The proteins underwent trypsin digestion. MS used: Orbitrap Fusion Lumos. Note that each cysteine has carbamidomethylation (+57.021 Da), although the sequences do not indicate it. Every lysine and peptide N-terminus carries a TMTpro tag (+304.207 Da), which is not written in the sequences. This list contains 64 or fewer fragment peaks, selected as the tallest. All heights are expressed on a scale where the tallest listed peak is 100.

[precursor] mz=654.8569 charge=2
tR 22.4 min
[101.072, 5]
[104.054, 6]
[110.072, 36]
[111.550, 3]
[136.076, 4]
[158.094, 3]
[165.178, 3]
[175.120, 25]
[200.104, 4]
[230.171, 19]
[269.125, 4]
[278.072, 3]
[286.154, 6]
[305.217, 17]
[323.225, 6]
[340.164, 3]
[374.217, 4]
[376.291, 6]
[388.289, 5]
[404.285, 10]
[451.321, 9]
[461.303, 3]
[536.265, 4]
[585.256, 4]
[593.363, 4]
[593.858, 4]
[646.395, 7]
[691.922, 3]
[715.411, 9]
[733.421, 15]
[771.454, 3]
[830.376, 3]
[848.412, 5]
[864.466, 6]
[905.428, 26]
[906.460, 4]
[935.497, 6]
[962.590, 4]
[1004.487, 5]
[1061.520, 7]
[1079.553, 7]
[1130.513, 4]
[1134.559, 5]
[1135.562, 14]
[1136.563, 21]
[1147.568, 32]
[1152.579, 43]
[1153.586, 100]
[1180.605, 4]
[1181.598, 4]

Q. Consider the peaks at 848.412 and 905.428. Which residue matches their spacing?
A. Subtraction gives 57.016, which matches the residue mass of glycine (G) (57.021).

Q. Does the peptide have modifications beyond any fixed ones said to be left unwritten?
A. No.

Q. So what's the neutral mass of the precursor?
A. It comes to 1307.699 Da, via (m/z − 1.00728) × 2.

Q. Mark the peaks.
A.
y(1): 175.120
y(3): 374.217
y(9): 848.412
y(10): 905.428
b(1): 404.285
b(2): 461.303
b(5): 646.395
b(6): 733.421
b(7): 864.466
b(8): 935.497
y(1)-NH3: 158.094
y(2)-NH3: 286.154
b(6)-H2O: 715.411
a(1): 376.291
Q immonium: 101.072
M immonium: 104.054
intact tag: 305.217

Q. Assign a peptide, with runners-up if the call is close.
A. VGGGASMAAQR, 99%

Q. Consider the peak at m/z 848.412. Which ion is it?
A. m/z: 848.412 | Ion: y(9) | Description: the last 9 residues (GGASMAAQR), charge 1+

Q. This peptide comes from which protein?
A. Semaphorin-4A (Sema4a, Q62178), residues 667 to 677.

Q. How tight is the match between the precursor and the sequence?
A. +4.0 ppm, based on a calculated m/z of 654.8543.

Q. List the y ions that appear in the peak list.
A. y1, y3, y9 and y10.